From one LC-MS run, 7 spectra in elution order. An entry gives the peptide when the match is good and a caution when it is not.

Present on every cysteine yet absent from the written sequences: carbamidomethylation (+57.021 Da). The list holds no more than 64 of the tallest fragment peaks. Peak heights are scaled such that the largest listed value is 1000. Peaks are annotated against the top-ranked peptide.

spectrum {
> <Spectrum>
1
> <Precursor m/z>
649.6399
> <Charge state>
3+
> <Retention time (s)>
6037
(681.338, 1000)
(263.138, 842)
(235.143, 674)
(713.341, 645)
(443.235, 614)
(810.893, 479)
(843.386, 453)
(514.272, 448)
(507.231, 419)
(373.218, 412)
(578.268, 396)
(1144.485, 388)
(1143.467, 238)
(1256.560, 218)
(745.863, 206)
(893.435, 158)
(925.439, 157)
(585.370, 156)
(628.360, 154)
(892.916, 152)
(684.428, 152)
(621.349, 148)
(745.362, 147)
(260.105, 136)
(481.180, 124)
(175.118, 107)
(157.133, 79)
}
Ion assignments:
y1 175.118
y5 507.231
y6 578.268
y15++ 713.341
b2 263.138
b11 1143.467
b12 1256.560
y5-CH4SO 443.235
y6-CH4SO 514.272
y15-CH4SO++ 681.338
a2 235.143
Best candidate: VYMQPASEGTGIIAGGAM(ox)R with a sodium ion in place of a proton (+21.982 Da); the site is not settled (confidence 0.40) / none of these (confidence 0.60)

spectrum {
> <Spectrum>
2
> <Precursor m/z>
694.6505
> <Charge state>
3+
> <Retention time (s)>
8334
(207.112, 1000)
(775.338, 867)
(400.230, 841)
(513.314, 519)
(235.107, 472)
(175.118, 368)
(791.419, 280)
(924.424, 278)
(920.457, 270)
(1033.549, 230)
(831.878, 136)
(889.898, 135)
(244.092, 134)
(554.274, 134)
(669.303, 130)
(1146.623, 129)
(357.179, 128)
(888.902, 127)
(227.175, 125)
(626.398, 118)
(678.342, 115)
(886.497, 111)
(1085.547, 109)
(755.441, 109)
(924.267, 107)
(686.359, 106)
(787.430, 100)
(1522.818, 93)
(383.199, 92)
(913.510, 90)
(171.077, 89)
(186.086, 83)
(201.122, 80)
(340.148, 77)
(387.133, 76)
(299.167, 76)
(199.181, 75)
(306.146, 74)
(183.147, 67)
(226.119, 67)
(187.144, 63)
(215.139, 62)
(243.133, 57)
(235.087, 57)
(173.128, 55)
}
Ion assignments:
y1 175.118
y4 400.230
y5 513.314
y6 626.398
y7 755.441
y9 913.510
y11++ 554.274
y13++ 669.303
y15++ 775.338
y16++ 831.878
y17++ 888.902
y18++ 924.424
b2 235.107
b3 306.146
y4-NH3 383.199
a2 207.112
int AN 186.086
int LL-CO 199.181
int EL-CO 215.139
int GPA 226.119
int LL 227.175
int EL 243.133
Best candidate: SFANLPDDDGDSAELLGPAR and a sodium ion in place of a proton (+21.982 Da), position not fixed by the fragments (confidence 0.90)
Species: Pseudomonas aeruginosa

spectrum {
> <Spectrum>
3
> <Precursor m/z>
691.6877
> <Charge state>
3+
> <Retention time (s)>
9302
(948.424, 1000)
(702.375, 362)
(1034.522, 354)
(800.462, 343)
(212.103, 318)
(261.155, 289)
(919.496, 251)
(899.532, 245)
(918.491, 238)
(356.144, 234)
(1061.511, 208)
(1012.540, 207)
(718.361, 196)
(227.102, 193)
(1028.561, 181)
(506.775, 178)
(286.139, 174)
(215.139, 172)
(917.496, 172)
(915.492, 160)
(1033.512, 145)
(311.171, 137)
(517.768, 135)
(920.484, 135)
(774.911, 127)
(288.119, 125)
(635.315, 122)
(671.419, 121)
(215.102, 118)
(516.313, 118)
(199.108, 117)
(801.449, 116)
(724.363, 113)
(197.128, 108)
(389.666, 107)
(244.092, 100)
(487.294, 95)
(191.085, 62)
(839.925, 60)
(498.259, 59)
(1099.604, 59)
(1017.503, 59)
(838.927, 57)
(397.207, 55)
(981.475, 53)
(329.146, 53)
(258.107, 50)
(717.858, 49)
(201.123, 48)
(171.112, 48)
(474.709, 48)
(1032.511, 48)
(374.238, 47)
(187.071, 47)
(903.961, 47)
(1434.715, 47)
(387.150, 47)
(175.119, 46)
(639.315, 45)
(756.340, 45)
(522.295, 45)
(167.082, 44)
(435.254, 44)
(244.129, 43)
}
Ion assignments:
y2 261.155
y3 374.238
y5 516.313
y7 702.375
y8 801.449
y9 915.492
y10 1012.540
y10++ 506.775
y14 1434.715
y14++ 717.858
y16++ 838.927
b2 171.112
b4 397.207
b9 948.424
b10 1061.511
y2-NH3 244.129
y10-NH3++ 498.259
a10 1033.512
int GEA 258.107
int VGE 286.139
int PNV 311.171
int GEAA 329.146
int PEE 356.144
Best candidate: LGPEEITADIPNVGEAALNK, carrying a sodium ion in place of a proton (+21.982 Da) at an undetermined site (confidence 0.90)
Species: Pseudomonas aeruginosa

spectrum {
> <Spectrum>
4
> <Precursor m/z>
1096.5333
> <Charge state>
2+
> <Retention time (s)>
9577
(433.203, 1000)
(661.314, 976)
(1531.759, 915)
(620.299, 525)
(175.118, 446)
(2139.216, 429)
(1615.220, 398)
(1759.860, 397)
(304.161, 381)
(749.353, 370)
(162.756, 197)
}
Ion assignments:
y1 175.118
y2 304.161
y3 433.203
y5 661.314
b6 620.299
b14 1531.759
b16 1759.860
Best candidate: VVQVGDEVEVQVLDIDEER with a sodium ion in place of a proton (+21.982 Da); the site is not settled (confidence 0.40) / none of these (confidence 0.60)

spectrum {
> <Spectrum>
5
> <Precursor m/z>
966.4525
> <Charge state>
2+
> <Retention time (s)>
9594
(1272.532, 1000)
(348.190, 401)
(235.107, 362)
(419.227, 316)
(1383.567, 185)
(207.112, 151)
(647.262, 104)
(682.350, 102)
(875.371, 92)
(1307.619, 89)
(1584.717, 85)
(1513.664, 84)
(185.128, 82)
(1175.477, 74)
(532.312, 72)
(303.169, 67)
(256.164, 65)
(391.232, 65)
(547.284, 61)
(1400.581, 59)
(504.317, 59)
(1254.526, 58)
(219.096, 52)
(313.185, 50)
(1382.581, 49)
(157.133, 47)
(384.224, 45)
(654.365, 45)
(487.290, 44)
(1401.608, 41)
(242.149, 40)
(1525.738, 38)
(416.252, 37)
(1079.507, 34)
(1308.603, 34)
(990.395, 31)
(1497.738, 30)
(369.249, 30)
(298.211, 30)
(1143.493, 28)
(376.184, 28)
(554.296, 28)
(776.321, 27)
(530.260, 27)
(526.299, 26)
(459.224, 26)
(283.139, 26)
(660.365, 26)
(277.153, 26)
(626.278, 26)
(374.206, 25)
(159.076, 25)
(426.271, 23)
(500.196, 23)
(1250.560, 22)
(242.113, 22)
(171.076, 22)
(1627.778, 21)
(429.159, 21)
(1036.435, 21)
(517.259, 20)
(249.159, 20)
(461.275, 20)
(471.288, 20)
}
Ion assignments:
y2 219.096
y9 990.395
y11 1175.477
y12 1272.532
y13 1400.581
y14 1513.664
y15 1584.717
b2 235.107
b3 348.190
b4 419.227
b5 532.312
b6 660.365
b10 1079.507
b12 1307.619
b14 1525.738
y12-H2O 1254.526
y13-H2O 1382.581
y13-NH3 1383.567
a2 207.112
a4 391.232
a5 504.317
a14 1497.738
int IA-CO 157.133
int SA 159.076
int IA 185.128
int LQ 242.149
int YI-CO 249.159
int YI 277.153
int QPG 283.139
int IAL 298.211
int ALQ 313.185
int LDF 376.184
int IALQ 426.271
int YIAL 461.275
Best candidate: AYIALQPGQDLDFATSAE and a sodium ion in place of a proton (+21.982 Da), position not fixed by the fragments (confidence 0.90)
Species: Pseudomonas aeruginosa

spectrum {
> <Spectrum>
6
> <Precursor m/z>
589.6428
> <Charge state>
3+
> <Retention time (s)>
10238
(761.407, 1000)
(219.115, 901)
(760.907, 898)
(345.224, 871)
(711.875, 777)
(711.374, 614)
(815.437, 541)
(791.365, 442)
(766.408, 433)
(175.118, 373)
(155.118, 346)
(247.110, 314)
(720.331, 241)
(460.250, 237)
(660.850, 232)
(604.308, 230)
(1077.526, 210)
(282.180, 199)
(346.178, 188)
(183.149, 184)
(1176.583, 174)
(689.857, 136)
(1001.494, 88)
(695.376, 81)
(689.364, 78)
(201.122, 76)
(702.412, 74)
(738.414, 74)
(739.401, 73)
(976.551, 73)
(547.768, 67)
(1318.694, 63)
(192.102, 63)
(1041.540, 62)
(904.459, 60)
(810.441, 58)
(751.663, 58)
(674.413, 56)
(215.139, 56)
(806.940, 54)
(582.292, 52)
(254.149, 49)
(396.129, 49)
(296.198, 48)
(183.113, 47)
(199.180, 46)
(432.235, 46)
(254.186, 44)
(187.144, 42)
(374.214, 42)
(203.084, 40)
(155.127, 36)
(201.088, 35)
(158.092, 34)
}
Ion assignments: none made
Best candidate: no reliable match

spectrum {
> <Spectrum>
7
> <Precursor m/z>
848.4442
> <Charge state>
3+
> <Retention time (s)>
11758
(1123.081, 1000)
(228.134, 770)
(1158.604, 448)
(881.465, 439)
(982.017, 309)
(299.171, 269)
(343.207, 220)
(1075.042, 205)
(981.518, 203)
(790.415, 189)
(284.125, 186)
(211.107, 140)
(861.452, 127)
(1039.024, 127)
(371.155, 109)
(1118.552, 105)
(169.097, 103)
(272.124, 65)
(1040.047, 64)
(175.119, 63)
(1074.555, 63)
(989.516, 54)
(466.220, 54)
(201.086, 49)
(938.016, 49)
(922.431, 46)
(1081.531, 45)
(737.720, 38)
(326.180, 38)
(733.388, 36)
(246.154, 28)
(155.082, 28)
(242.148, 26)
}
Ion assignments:
y1 175.119
y2 246.154
y3 343.207
y6 733.388
y7 790.415
y8 861.452
y9 989.516
y17++ 881.465
y18++ 938.016
y19++ 981.518
y20++ 1039.024
y21++ 1074.555
y22++ 1123.081
y23++ 1158.604
b2 228.134
b3 299.171
y3-NH3 326.180
b2-NH3 211.107
int AP 169.097
int VAA 242.148
int PAD 284.125
int PADS 371.155
y19++ isotope 982.017
Best candidate: VQAPADSLPALVAAVEQAGYQVPAR, carrying a sodium ion in place of a proton (+21.982 Da) at an undetermined site (confidence 0.90)
Species: Pseudomonas aeruginosa

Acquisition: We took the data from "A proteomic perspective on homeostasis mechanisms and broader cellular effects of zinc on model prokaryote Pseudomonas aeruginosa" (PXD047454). The sample analysed here came from Pseudomonas aeruginosa PAO1. Experimental condition: material: cells; medium: M9 minimal medium; time: 16 h (mid-log phase). Peptides were produced with trypsin as the protease. The measurements were made on Q Exactive.